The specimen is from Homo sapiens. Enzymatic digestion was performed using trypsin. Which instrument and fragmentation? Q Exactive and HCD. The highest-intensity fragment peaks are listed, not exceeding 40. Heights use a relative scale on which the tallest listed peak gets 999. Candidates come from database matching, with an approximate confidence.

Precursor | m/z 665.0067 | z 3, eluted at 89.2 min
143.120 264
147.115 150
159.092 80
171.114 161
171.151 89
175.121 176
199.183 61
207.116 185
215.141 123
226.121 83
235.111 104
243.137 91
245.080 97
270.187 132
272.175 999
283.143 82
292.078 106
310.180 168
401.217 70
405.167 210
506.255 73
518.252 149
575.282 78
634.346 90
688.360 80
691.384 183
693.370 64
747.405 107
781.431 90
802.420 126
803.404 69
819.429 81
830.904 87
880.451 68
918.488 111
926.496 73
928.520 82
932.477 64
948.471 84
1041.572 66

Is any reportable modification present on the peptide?
Yes, this peptide carries carbamidomethylation on C1.

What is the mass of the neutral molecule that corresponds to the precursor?
1991.998 Da. Working: subtract the proton mass 1.00728 from the m/z, then multiply by 3.

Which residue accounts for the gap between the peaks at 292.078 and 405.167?
The two peaks differ by 113.089; this matches leucine or isoleucine (L/I), residue mass 113.084.

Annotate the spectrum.
147.115 is y1, 283.143 is QGP internal, 292.078 is b2, 310.180 is y2, 405.167 is b3, 518.252 is b4, 688.360 is b6, 691.384 is y6, 802.420 is y7-NH3

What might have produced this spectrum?
C(cam)MILIGIDEEQGPQVYK
Estimated confidence: very strong, 99%